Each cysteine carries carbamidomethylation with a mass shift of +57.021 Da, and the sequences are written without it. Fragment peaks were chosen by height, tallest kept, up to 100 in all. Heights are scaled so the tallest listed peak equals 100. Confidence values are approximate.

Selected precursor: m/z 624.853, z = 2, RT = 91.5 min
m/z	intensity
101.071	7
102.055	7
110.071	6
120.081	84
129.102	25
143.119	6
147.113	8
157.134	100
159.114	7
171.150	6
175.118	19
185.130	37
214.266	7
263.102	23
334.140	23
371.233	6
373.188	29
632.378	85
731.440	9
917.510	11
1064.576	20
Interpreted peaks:
y1 +K	147.113
y5	632.378
y6 +V	731.440
y8 +DA	917.510
y9 +F	1064.576
b2 +AI	185.130
y1-H2O	129.102
y3-NH3	371.233
a2	157.134
int FD	263.102
int FDA	334.140
int PFQ	373.188
Q immonium	101.071
F immonium	120.081
Suggested sequence: AIFDAVPFQLK
ID confidence: 0.99
Modifications: none; Calculated monoisotopic mass: 1247.6914 Da; Share of listed intensity explained: 89%; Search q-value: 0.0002

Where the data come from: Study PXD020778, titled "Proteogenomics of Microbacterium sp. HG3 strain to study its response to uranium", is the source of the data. The sample under study is from Microbacterium sp. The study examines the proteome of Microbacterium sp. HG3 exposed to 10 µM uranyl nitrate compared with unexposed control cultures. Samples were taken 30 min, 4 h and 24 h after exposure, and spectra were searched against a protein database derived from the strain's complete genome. The sample: strain: HG3. The proteins underwent trypsin digestion. The measurements were made on Q Exactive HF.